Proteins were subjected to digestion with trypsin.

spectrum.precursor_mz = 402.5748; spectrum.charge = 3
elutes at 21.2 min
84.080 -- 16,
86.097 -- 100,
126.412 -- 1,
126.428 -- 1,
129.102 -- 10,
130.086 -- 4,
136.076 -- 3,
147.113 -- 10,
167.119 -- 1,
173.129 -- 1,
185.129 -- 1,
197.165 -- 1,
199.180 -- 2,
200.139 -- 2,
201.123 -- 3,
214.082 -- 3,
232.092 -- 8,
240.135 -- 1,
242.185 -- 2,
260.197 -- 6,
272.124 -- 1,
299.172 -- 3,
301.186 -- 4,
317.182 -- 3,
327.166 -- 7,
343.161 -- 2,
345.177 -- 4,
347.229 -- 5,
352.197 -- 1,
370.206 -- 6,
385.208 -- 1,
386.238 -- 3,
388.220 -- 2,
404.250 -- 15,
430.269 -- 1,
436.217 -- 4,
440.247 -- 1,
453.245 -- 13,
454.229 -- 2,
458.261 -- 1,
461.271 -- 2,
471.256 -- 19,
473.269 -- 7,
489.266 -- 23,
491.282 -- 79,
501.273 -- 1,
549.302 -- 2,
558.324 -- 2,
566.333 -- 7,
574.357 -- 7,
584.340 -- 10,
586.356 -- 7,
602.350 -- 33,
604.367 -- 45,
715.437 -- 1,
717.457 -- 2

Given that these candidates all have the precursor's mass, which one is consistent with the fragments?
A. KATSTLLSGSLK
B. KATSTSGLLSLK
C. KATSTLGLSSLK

KATSTLLSGSLK, labeled A. b and y ion matches: 13 for A, 8 for B and 10 for C.

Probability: 0.99
Assigned peaks:
immonium L/I	86.097
y5	491.282
y6	604.367
b6	602.350
b5	489.266
b5-H2O	471.256
immonium K-NH3	84.080
y4	404.250
y1	147.113
y1-H2O	129.102
b6-H2O	584.340
internal-SGS	232.092
y6-H2O	586.356
a6	574.357
y5-H2O	473.269
y2	260.197
b4-H2O	370.206
y3	347.229
y1-NH3	130.086
internal-LSGS	345.177
b3	301.186
internal-SGS-H2O	214.082
internal-LS	201.123
y4-H2O	386.238
b2	200.139
y7	717.457
y2-H2O	242.185
b4	388.220
a5	461.271
b7	715.437
internal-LS-CO	173.129